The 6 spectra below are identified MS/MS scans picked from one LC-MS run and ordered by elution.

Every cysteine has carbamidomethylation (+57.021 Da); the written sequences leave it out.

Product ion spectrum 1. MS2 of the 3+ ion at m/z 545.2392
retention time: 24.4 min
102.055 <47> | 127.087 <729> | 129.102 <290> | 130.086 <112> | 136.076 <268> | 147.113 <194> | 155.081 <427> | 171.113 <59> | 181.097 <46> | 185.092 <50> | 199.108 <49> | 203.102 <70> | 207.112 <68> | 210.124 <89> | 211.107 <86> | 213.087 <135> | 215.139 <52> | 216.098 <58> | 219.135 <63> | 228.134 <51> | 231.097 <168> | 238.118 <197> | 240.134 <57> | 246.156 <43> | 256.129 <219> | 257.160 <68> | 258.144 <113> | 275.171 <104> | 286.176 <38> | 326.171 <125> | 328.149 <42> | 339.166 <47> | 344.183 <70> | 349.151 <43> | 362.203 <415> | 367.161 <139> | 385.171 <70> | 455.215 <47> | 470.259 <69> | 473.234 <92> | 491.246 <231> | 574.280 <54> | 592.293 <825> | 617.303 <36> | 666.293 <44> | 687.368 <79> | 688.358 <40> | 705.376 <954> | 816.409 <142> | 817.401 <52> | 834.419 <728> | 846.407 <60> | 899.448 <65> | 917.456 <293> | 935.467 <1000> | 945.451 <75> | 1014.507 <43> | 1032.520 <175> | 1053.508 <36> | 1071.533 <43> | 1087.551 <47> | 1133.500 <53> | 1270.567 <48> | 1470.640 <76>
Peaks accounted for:
y1 147.113
y5 666.293
y7 2+ 455.215
y9 1133.500
y10 1270.567
y12 1470.640
y1-H2O 129.102
y1-NH3 130.086
a2 207.112
immonium E 102.055
immonium Y 136.076
Top hit: YAEHSHDKWSMDK
How sure: highly likely, 90%
Alternatives: none in contention
Mods: none | Bond coverage: 6 of 12 | Source protein: Ryanodine receptor 2 (Ryr2, E9Q401)
Likely interfering peptide: GPTELTESQK (2+, m/z 545.27): b2 155.081, b3 256.129, y2 275.171, y3 362.203, b4 385.171, y4 491.246, y5 592.293, y6 705.376, y7 834.419, y8 935.467, y9 1032.520

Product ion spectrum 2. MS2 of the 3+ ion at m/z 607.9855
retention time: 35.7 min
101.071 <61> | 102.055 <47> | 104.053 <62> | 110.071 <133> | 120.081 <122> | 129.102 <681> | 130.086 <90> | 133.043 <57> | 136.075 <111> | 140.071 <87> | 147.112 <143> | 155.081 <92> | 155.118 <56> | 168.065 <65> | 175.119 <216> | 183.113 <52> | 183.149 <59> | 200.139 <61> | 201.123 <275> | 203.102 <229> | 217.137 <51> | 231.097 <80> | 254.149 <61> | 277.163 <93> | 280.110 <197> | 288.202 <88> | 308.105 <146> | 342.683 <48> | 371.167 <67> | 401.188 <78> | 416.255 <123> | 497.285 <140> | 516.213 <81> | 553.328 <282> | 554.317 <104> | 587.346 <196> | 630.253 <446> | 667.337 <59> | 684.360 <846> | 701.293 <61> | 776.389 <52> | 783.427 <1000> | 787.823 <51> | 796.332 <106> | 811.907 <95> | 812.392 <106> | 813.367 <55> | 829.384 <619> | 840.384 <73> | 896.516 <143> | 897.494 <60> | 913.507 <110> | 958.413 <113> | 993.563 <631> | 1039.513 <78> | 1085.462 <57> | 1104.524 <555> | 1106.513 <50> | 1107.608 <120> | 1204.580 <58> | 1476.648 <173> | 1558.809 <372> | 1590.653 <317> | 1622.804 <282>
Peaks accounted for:
y1 175.119
y2 288.202
y4 2+ 277.163
y5 684.360
y5 2+ 342.683
y6 783.427
y7 896.516
y8 993.563
y8 2+ 497.285
y9 1107.608
y14 1622.804
y14 2+ 811.907
b2 200.139
b8 829.384
b10 1039.513
y5-NH3 667.337
y14-CH4SO 1558.809
b2-NH3 183.113
internal PG 155.081
internal PGV 254.149
internal PGVM[Oxidation] 401.188
internal PGVM[Oxidation]D 516.213
internal PGVM[Oxidation]DN 630.253
immonium Q 101.071
immonium M 104.053
immonium H 110.071
Top hit: KAPGVM[Oxidation]DNPLVMHQLR
How sure: almost certain, 98%
Alternatives: none in contention
Mods: oxidation on M6 | Bond coverage: 9 of 15 | Source protein: Myosin-6 (Myh6, Q02566)

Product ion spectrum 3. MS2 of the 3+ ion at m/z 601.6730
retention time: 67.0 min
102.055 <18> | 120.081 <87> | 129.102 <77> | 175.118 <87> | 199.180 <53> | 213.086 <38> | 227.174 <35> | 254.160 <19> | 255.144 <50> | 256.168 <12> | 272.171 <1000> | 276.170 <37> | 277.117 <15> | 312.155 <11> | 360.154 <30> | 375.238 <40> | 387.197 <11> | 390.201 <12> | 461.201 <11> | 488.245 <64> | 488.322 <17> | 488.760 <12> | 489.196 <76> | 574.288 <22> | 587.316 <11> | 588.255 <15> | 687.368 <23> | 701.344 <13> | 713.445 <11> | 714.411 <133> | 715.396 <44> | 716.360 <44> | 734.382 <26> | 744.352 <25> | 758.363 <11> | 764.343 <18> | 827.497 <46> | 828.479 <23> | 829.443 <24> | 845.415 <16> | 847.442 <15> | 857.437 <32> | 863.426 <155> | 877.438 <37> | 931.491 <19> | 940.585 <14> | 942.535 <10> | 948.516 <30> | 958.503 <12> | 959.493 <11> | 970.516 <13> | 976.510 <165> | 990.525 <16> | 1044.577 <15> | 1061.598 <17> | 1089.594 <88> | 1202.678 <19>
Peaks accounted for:
y1 175.118
y2 272.171
y3 387.197
y4 488.245
y6 714.411
y7 827.497
y8 940.585
b2 276.170
b3 375.238
b5 587.316
b6 734.382
b7 863.426
b8 976.510
b8 2+ 488.760
b9 1089.594
b10 1202.678
y2-H2O 254.160
y2-NH3 255.144
b7-H2O 845.415
b8-H2O 958.503
a8 948.516
a9 1061.598
internal LL-CO 199.180
internal PD 213.086
internal LL 227.174
internal FE 277.117
internal VPD 312.155
internal PDF 360.154
internal FEL 390.201
internal PDFE 489.196
immonium E 102.055
immonium F 120.081
Top hit: FKVPDFELLLLTDPR
How sure: almost certain, 99%
Alternatives: none in contention
Mods: none | Bond coverage: 12 of 14 | Source protein: Myozenin-2 (Myoz2, Q9JJW5)

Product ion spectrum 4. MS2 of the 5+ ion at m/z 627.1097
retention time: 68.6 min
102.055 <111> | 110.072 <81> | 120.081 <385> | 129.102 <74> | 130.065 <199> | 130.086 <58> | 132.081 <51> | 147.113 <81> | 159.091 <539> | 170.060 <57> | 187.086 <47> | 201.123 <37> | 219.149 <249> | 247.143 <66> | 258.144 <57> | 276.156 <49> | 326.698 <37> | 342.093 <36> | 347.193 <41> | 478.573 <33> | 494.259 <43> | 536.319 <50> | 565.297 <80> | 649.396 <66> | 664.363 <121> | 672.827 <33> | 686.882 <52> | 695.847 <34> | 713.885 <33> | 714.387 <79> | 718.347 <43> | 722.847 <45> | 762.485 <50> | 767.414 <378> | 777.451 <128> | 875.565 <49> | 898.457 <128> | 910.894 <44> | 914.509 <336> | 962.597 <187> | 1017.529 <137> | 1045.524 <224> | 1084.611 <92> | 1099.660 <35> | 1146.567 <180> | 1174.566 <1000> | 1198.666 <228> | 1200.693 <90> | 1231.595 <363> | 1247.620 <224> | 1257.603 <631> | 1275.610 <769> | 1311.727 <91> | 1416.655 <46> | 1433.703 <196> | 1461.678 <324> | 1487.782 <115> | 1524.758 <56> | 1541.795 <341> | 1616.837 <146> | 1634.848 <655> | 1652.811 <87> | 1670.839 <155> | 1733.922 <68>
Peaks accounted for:
y1 147.113
y2 276.156
y3 347.193
y4 494.259
y5 565.297
y6 664.363
y7 777.451
y8 914.509
y10 1084.611
y11 1198.666
y12 1311.727
y13 2+ 713.885
y14 1541.795
y15 1670.839
b5 2+ 326.698
b6 767.414
b7 898.457
b8 1045.524
b9 1174.566
b10 1275.610
b11 1461.678
b14 2+ 910.894
y1-H2O 129.102
y1-NH3 130.086
y2-H2O 258.144
y14-NH3 1524.758
y15-H2O 1652.811
b10-H2O 1257.603
a8 1017.529
a9 1146.567
a10 1247.620
a11 1433.703
immonium E 102.055
immonium H 110.072
immonium F 120.081
immonium W 159.091
Top hit: RLRPEDMFETWEDDLNGIHIVAFAEK
How sure: almost certain, 99%
Alternatives: none in contention
Mods: none | Bond coverage: 20 of 25 | Source protein: Calsequestrin-2 (Casq2, O09161)
Likely interfering peptide: FVFDGDTHSLIILFTR (3+, m/z 627.67): b2 247.143, y4 536.319, y6 762.485, y7 875.565, y8 962.597, y9 1099.660, y13 1487.782, y14 1634.848, y15 1733.922

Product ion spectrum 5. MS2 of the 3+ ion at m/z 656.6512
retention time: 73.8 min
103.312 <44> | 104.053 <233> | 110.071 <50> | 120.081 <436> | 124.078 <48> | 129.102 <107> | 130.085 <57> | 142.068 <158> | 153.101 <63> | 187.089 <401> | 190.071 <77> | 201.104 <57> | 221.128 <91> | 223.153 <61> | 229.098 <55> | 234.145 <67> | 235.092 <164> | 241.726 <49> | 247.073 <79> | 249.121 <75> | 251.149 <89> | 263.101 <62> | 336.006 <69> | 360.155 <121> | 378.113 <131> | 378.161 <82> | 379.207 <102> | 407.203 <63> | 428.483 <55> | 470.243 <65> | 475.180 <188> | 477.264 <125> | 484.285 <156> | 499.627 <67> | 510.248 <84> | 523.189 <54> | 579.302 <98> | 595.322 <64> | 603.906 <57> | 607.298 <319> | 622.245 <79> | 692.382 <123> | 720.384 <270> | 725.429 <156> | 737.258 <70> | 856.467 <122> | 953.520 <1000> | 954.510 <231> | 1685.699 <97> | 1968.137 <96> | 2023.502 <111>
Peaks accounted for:
y2 234.145
y4 484.285
y6 725.429
y7 856.467
y8 953.520
y8 2+ 477.264
b3 378.113
y1-H2O 129.102
y1-NH3 130.085
y5-NH3 595.322
b6-H2O 737.258
a2 235.092
internal PM-CO 201.104
internal TF-CO 221.128
internal HI-CO 223.153
internal PM 229.098
internal MD 247.073
internal TF 249.121
internal HI 251.149
internal DF 263.101
internal LQH 379.207
internal PMLQ 470.243
internal MLQH 510.248
internal PMLQH 607.298
internal PMLQHI 720.384
immonium M 104.053
immonium H 110.071
immonium F 120.081
Top hit: MMDFETFLPMLQHISK
How sure: highly likely, 90%
Alternatives: none in contention
Mods: none | Bond coverage: 6 of 15 | Source protein: Myosin light chain 3 (Myl3, P09542)

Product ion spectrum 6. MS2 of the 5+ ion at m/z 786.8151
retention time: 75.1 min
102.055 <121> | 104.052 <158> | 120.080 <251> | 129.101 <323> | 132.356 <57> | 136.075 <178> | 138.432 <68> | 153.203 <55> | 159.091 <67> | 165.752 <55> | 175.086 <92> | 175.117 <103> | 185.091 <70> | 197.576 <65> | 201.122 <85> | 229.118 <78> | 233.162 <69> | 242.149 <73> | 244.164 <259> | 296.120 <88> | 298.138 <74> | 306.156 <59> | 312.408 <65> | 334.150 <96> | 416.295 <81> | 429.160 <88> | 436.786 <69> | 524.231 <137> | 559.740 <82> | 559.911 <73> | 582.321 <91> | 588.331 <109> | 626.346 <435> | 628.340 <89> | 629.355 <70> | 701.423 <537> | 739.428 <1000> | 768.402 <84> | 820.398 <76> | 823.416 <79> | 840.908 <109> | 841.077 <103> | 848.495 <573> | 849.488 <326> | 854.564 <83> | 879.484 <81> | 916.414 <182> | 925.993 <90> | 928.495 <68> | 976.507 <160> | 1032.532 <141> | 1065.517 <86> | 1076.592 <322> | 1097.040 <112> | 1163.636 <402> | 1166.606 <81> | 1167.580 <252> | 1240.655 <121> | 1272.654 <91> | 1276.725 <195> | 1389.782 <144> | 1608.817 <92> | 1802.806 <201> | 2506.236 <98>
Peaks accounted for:
y1 175.117
y3 416.295
y6 701.423
y7 848.495
y9 1076.592
y10 1163.636
y10 2+ 582.321
y11 1276.725
y12 1389.782
y18 2+ 1032.532
b6 626.346
b7 739.428
b11 1167.580
internal PS 185.091
internal LS 201.122
internal DL 229.118
internal PSED 429.160
immonium E 102.055
immonium F 120.080
Top hit: KPLESALPSEDLTDLKELTEESDLLSDIFGLDLKR
How sure: highly likely, 90%
Alternatives: none in contention
Mods: none | Bond coverage: 12 of 34 | Source protein: Ryanodine receptor 2 (Ryr2, E9Q401)

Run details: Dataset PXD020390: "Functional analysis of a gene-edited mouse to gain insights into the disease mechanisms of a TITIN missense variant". The biological material was derived from Mus musculus. Heart proteins fractionated into myofilament and cytoplasmic fractions; digestion on S-Trap 96-well plates following the manufacturer's protocol; LC-MS/MS on a Q Exactive. Experimental condition: material: heart. Digestion enzyme: trypsin. Instrument | Q Exactive.